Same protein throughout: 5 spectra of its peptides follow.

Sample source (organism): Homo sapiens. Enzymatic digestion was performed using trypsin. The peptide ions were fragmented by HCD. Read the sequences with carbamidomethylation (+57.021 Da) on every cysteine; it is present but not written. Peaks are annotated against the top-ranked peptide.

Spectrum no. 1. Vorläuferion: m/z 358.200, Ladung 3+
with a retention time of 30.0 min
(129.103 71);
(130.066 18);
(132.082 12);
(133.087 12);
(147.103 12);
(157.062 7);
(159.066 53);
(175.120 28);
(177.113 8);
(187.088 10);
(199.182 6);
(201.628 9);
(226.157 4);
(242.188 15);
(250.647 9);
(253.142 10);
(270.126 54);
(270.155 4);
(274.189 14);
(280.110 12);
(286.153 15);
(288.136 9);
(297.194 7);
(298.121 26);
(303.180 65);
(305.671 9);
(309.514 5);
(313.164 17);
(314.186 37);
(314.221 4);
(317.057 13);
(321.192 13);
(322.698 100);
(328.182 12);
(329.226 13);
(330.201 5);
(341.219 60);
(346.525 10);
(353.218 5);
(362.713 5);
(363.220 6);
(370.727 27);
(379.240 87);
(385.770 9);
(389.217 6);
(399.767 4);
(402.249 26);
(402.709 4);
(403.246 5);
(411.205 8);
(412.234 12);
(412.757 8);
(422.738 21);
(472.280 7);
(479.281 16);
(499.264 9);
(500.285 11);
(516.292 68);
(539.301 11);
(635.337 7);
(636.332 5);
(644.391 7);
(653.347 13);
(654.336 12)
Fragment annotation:
175.120: y1 +R
303.180: y2 +Q
402.249: y3 +V
201.628: y3 2+
516.292: y4 +N
644.391: y5 +K
322.698: y5 2+
379.240: y6 2+ +L
472.280: y7 2+ +W
286.153: y2-NH3
499.264: y4-NH3
314.186: y5-NH3 2+
370.727: y6-NH3 2+
298.121: b2-H2O
411.205: b3-H2O
539.301: b4-H2O
270.155: b4-H2O 2+
653.347: b5-H2O
288.136: a2
242.188: int. LK
Ranking:
1. EWLKNVQR [strong, 90%]

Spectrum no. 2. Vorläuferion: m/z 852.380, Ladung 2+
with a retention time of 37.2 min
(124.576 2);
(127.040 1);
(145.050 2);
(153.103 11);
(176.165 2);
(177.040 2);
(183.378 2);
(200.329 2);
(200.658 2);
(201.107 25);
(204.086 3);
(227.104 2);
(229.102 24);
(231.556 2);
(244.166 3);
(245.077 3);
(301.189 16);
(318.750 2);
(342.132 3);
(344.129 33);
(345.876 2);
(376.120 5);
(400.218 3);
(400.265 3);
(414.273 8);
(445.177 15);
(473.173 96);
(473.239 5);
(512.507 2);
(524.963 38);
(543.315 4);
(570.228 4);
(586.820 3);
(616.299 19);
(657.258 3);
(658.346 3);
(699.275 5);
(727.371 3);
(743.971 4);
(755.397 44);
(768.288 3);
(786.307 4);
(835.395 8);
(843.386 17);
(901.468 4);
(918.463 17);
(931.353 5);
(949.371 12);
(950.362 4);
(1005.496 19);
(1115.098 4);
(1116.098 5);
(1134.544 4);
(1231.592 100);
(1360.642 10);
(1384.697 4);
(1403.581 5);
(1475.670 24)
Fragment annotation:
244.166: y2 +PK
301.189: y3 +G
414.273: y4 +I
543.315: y5 +E
658.346: y6 +D
755.397: y7 +P
918.463: y8 +Y
1005.496: y9 +S
1134.544: y10 +E
1231.592: y11 +P
616.299: y11 2+
1360.642: y12 +E
1475.670: y13 +D
229.102: b2 +PM
344.129: b3 +D
473.173: b4 +E
570.228: b5 +P
699.275: b6 +E
786.307: b7 +S
949.371: b8 +Y
1403.581: b12
768.288: b7-H2O
931.353: b8-H2O
201.107: a2
445.177: a4
843.386: p-H2O 2+
227.104: int. EP
245.077: int. DE
342.132: int. DEP
376.120: int. MDE
Ranking:
1. PMDEPESYPDEIGPK [very strong, 99%]

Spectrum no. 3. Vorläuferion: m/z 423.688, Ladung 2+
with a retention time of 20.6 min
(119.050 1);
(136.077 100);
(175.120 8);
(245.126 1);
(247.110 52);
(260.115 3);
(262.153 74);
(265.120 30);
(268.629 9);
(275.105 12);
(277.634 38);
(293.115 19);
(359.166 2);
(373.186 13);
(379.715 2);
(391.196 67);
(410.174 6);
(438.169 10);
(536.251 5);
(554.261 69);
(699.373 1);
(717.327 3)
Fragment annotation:
175.120: y1 +R
262.153: y2 +S
391.196: y3 +E
554.261: y4 +Y
277.634: y4 2+
717.327: y5 +Y
359.166: y5 2+
293.115: b2 +EY
245.126: y2-NH3
373.186: y3-H2O
536.251: y4-H2O
268.629: y4-H2O 2+
275.105: b2-H2O
438.169: b3-H2O
265.120: a2
136.077: immonium Y
Ranking:
1. EYYESR [very strong, 99%]

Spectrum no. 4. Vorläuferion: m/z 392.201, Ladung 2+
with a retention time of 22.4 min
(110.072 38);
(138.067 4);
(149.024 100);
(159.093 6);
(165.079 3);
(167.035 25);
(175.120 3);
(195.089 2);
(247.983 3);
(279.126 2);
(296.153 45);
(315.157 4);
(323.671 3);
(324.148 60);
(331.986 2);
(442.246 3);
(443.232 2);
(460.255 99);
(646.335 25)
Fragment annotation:
175.120: y1 +R
460.255: y4 +PTS
646.335: y5 +W
323.671: y5 2+
324.148: b2 +HW
442.246: y4-H2O
443.232: y4-NH3
315.157: y5-NH3 2+
296.153: a2
110.072: immonium H
159.093: immonium W
Ranking:
1. HWPTSR [strong, 85%]

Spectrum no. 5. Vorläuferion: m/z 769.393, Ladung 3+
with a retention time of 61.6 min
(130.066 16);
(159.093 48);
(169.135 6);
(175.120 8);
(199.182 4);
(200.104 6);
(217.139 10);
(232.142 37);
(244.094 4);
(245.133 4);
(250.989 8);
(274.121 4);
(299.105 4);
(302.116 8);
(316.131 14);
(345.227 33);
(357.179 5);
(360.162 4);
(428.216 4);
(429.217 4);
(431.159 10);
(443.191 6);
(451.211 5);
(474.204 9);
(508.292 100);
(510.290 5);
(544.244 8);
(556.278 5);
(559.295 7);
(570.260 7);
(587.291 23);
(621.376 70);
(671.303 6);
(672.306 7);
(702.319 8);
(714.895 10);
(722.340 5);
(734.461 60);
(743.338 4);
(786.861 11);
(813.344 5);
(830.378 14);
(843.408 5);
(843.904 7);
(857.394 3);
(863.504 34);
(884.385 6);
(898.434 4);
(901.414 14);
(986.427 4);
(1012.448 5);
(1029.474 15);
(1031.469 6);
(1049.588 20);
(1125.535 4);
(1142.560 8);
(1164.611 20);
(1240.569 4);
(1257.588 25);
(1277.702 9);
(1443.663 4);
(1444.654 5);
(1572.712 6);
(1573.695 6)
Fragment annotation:
175.120: y1 +R
232.142: y2 +G
345.227: y3 +I
508.292: y4 +Y
621.376: y5 +I
734.461: y6 +L
863.504: y7 +E
1049.588: y8 +W
1164.611: y9 +D
1277.702: y10 +L
245.133: b2 +LM
360.162: b3 +D
474.204: b4 +N
587.291: b5 +I
702.319: b6 +D
830.378: b7 +Q
901.414: b8 +A
1029.474: b9 +Q
1142.560: b10 +L
1257.588: b11 +D
1443.663: b12 +W
1572.712: b13 +E
570.260: b5-NH3
813.344: b7-NH3
884.385: b8-NH3
1012.448: b9-NH3
1125.535: b10-NH3
1240.569: b11-NH3
217.139: a2
559.295: a5
200.104: int. QA
244.094: int. DQ
274.121: int. DW-CO
302.116: int. DW
316.131: int. WE
357.179: int. IDQ
428.216: int. IDQA
429.217: int. WEL
431.159: int. DWE
443.191: int. DQAQ
544.244: int. LDWE
159.093: immonium W
Ranking:
1. LMDNIDQAQLDWELIYIGR [very strong, 99%]

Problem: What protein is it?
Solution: Procollagen galactosyltransferase 2 (COLGALT2, Q8IYK4).

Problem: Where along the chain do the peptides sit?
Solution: EWLKNVQR (104-111), PMDEPESYPDEIGPK (120-134), HWPTSR (135-140), LMDNIDQAQLDWELIYIGR (452-470), EYYESR (540-545).

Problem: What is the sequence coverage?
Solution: Coverage: 54 of 626 residues, 9%.